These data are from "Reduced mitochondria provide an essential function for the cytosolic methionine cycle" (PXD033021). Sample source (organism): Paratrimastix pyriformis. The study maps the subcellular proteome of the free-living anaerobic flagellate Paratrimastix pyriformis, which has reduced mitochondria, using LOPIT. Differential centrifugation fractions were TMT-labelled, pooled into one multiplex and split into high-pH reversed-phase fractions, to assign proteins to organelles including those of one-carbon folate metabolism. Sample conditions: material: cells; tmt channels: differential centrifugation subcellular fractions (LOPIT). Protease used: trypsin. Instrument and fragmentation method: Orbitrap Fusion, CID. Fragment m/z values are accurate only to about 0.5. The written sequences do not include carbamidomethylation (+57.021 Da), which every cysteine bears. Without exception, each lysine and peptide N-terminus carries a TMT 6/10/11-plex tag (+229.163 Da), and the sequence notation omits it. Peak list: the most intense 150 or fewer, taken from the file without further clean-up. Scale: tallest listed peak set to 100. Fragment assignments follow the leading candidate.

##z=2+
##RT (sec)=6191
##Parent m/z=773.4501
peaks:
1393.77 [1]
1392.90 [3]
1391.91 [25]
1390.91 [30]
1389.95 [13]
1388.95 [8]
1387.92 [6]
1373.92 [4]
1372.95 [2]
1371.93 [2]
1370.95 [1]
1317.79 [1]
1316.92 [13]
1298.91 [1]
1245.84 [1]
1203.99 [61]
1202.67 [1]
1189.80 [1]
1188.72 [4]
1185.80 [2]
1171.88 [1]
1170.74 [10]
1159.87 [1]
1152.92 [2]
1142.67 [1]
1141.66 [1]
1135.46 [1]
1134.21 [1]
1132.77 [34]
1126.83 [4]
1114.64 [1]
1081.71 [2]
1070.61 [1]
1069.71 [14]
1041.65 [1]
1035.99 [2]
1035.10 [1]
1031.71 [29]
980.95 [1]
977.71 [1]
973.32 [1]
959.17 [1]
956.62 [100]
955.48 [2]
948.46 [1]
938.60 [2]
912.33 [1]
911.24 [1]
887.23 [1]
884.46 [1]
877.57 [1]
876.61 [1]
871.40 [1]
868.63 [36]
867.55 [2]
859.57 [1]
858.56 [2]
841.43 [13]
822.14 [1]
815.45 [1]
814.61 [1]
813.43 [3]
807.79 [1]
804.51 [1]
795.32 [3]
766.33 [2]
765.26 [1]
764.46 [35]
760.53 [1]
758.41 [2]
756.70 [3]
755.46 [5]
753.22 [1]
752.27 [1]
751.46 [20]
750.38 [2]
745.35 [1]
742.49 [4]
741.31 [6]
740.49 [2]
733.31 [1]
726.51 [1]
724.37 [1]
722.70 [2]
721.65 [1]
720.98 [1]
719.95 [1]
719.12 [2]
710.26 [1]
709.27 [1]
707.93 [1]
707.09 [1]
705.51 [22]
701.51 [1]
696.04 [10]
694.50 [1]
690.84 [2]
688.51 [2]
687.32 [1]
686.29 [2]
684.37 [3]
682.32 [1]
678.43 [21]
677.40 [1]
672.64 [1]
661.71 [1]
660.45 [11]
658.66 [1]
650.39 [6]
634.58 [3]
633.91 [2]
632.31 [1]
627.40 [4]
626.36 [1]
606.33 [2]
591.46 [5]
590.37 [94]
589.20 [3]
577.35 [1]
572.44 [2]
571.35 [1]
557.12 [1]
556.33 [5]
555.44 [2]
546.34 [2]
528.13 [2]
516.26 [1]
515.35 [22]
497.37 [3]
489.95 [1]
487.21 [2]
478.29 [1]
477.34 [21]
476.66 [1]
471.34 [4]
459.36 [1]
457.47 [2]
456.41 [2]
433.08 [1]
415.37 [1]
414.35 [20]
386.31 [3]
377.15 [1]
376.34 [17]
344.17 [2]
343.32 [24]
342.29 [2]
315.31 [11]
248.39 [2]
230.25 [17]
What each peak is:
315.31 → a1
343.32 → b1
376.34 → y1
377.15 → y1 iso1
386.31 → a2
414.35 → b2
415.37 → b2 iso1
477.34 → y2
478.29 → y2 iso1
497.37 → b3-H2O
515.35 → b3
516.26 → b3 iso1
590.37 → y3
591.46 → y3 iso1
650.39 → a4
660.45 → b4-H2O
678.43 → b4
705.51 → y4
764.46 → p-H2O^2+
841.43 → b5
868.63 → y5
938.60 → b6-H2O
956.62 → b6
1031.71 → y6
1069.71 → b7
1070.61 → b7 iso1
1132.77 → y7
1170.74 → b8
1171.88 → b8 iso1
1185.80 → y8-H2O
1203.99 → y8
Hits:
  IATYYDITK: confident
Formula: C67[13C]8H118N12[15N]2O20
Calculated mass: 1544.8856 Da
Matched intensity: 66%
Cleavages seen: 8 of 8
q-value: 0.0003
Protein: Uncharacterized protein (PAPYR_4138, A0ABQ8UKK4)
Location: 1063-1071
Precursor neutral mass: 1544.886 Da